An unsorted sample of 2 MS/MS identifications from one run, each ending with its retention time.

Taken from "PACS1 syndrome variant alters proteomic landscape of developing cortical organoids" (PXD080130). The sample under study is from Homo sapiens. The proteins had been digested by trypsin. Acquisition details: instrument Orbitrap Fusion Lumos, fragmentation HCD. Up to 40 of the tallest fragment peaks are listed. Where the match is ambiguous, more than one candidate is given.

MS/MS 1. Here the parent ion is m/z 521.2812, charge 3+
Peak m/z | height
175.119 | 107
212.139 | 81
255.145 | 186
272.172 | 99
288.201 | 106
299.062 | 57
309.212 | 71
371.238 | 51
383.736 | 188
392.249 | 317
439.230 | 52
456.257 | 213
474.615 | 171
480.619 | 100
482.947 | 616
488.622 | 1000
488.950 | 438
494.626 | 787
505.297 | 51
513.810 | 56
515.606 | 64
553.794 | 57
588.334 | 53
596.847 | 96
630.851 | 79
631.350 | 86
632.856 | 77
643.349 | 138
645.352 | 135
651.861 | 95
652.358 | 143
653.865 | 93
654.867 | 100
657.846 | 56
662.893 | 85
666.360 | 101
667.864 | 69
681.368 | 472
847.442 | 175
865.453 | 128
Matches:
  [+304.2071]-RRPS[+79.9663]PQPSPR	near certain, 99%
Matched peaks:
y1: 175.12
y2: 272.17
y4: 456.26
y6: 681.37
b2++: 309.21
b6++: 553.79
y2-NH3: 255.15
y4-NH3: 439.23
y8-H3PO4: 847.44
b4-H3PO4++: 392.25
b8-H3PO4++: 596.85
precursor-H3PO4+++: 488.62
precursor-NH3+++: 515.61
Recorded at 14.1 min

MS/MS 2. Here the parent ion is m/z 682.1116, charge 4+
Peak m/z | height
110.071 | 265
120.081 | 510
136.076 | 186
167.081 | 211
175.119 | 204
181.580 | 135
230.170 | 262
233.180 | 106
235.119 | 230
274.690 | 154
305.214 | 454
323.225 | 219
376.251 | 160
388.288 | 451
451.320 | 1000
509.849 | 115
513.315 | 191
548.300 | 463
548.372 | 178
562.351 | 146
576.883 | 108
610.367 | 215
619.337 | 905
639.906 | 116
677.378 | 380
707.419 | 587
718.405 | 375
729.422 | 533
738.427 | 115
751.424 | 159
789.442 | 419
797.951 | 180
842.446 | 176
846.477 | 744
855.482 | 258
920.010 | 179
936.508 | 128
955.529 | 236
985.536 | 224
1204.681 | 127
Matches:
  [+304.2071]-AGDAVAFPHPRPFLAS[+79.9663]PPPALGR	near certain, 99%
Matched peaks:
y1: 175.12
y5: 513.32
y6: 610.37
y7: 707.42
b1: 376.25
b3: 548.30
b4: 619.34
b5: 718.41
b6: 789.44
b7: 936.51
y12-H3PO4: 1204.68
y14-H3PO4++: 729.42
y15-H3PO4++: 797.95
y16-H3PO4++: 846.48
y17-H3PO4++: 920.01
y18-H3PO4++: 955.53
internal-PH: 235.12
H immonium: 110.07
F immonium: 120.08
intact tag: 305.21
Recorded at 113.3 min